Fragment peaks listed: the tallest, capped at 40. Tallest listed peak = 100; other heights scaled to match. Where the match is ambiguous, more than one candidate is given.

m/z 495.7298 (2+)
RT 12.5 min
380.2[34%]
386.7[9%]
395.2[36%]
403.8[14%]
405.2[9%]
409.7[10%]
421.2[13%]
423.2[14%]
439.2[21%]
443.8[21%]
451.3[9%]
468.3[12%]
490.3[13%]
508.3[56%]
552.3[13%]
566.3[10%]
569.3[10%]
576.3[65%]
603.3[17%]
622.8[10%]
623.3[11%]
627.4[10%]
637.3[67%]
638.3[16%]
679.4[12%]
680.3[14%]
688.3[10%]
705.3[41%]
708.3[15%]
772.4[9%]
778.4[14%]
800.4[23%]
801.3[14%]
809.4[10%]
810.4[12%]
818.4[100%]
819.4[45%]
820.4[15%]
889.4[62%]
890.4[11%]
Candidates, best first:
1. TALEHQEY | 99%
Formula: C43H63N11O16; Calculated monoisotopic mass: 989.4454 Da; Explained intensity: 48%; From protein: Complement component 1 Q subcomponent-binding protein, mitochondrial (C1QBP, Q07021); Protein's organism: Homo sapiens; Residues the ladder does not order: none
Ions assigned: 439.2 y3, 576.3 y4, 705.3 y5, 818.4 y6, 409.7 y6++, 889.4 y7, 552.3 b5, 680.3 b6, 809.4 b7, 421.2 y3-H2O, 688.3 y5-NH3, 800.4 y6-H2O, 819.4 y6 M+1, 890.4 y7 M+1

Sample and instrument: Taxonomy: Homo sapiens. Sample details: material: neural retina; clinical group: healthy (no visual impairment). The protease here was chymotrypsin. The instrument in this experiment was timsTOF Pro 2. MS2 resolution: low (0.5 m/z tolerance).